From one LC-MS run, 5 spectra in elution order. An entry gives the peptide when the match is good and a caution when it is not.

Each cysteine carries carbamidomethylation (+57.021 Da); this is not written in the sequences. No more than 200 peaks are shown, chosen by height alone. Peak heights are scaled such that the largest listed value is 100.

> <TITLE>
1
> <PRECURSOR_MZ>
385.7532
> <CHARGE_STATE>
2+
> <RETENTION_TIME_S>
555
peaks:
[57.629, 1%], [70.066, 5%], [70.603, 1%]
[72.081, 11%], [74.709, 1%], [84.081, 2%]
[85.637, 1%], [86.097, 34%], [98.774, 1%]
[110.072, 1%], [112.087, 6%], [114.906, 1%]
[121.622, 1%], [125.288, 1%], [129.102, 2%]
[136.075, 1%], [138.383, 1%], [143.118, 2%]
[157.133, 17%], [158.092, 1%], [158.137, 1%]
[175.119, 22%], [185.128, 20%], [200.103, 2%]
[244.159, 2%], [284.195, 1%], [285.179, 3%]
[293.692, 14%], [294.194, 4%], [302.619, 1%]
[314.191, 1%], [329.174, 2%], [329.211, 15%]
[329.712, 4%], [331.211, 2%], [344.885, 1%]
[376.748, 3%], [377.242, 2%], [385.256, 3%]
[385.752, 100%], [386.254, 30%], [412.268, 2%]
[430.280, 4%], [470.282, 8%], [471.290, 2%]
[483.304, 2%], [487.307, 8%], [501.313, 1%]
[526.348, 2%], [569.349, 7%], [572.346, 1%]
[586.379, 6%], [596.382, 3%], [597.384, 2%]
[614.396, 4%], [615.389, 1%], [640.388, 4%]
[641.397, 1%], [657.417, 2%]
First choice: LAVGVRR [more likely than not]
Observed mass: 769.492 Da
Marked peaks: 72.081 (Imm-V), 86.097 (Imm-L/I), 112.087 (Imm-R-NH3), 157.133 (a2), 158.092 (y1-NH3), 158.137 (a2 13C), 175.119 (y1), 185.128 (b2), 244.159 (y4++), 284.195 (b3), 285.179 (y5-NH3++), 293.692 (y5++), 294.194 (y5++ 13C), 314.191 (y2-NH3), 329.211 (y6++), 329.712 (y6++ 13C), 376.748 (precursor-H2O++), 377.242 (precursor-NH3++), 385.752 (precursor++), 386.254 (precursor++ 13C), 412.268 (internal VGVR), 430.280 (y3), 470.282 (y4-NH3), 471.290 (y4-NH3 13C), 487.307 (y4), 569.349 (y5-NH3), 586.379 (y5), 596.382 (b6), 597.384 (b6 13C), 640.388 (y6-NH3), 641.397 (y6-NH3 13C), 657.417 (y6)

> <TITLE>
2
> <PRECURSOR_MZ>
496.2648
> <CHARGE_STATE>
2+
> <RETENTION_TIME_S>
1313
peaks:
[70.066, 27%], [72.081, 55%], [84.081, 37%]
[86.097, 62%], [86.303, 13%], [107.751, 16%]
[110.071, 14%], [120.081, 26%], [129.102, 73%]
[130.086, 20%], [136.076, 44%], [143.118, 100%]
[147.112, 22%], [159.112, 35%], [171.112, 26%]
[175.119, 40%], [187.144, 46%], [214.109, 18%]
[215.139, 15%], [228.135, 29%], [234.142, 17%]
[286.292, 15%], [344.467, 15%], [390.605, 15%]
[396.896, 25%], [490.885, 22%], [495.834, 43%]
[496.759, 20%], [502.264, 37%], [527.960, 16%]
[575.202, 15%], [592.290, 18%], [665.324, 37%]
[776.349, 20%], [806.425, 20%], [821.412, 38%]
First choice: AVGVYPTER [highly likely]
Mods: none; Mass error: +1.6 ppm; Cleavages seen: 5 of 8; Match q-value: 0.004; Protein match: IMP-specific 5'-nucleotidase 1 (ASPBRDRAFT_210144, A0A1L9U987); Observed mass: 990.515 Da
Marked peaks: 70.066 (Imm-P), 72.081 (Imm-V), 136.076 (Imm-Y), 143.118 (a2), 171.112 (b2), 175.119 (y1), 228.135 (b3), 502.264 (y4), 665.324 (y5), 821.412 (y7)

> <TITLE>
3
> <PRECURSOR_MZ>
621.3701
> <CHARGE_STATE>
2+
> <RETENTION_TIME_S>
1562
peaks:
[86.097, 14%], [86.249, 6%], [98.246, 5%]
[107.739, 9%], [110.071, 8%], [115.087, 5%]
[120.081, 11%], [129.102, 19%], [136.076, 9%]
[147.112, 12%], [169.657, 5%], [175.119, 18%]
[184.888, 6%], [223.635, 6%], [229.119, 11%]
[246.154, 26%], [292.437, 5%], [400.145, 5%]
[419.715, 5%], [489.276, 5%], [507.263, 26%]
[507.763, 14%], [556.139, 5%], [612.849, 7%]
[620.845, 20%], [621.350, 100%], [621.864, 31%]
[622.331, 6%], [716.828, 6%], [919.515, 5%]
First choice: no confident match
Observed mass: 1240.726 Da

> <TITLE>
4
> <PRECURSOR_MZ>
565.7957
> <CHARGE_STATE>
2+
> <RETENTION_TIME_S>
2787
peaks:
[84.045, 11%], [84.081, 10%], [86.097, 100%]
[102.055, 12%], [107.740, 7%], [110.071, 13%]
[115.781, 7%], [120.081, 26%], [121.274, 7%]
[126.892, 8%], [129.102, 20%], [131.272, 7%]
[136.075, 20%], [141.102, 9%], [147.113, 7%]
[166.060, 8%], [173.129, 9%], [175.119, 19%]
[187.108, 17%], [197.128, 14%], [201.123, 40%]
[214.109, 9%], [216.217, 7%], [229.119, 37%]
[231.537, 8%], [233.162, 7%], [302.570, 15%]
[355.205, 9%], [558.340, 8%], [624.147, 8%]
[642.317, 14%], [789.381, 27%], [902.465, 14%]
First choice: DLLFDATHAK [highly likely]
Mods: none; Mass error: +0.1 ppm; Cleavages seen: 5 of 9; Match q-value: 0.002; Protein match: Oxysterol-binding protein (ASPBRDRAFT_124544, A0A1L9UM76); Observed mass: 1129.577 Da
Marked peaks: 84.081 (Imm-K-NH3), 86.097 (Imm-L/I), 110.071 (Imm-H), 120.081 (Imm-F), 129.102 (y1-H2O), 147.113 (y1), 201.123 (a2), 229.119 (b2), 355.205 (y3), 642.317 (y6), 789.381 (y7), 902.465 (y8)

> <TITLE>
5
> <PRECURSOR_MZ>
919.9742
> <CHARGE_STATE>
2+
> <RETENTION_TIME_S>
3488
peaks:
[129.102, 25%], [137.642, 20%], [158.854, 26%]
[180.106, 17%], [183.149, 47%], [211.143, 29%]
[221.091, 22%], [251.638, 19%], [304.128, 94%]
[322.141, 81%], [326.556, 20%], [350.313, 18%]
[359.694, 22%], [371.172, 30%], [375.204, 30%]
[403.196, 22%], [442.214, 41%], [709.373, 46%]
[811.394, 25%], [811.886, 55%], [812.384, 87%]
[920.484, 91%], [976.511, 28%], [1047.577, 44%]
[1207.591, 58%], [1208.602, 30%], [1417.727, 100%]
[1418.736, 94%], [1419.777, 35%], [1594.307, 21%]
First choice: no peptide assigned
Observed mass: 1837.934 Da

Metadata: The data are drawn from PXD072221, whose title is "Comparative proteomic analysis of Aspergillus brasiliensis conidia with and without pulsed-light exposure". The sample material stems from Aspergillus brasiliensis CBS 101740. Conditions of this sample: strain: CBS 101740; material: conidia; treatment: pulsed light; dose: 1.24 J/cm2. Protease for the digest: trypsin. Mass spectrometer: Q Exactive HF.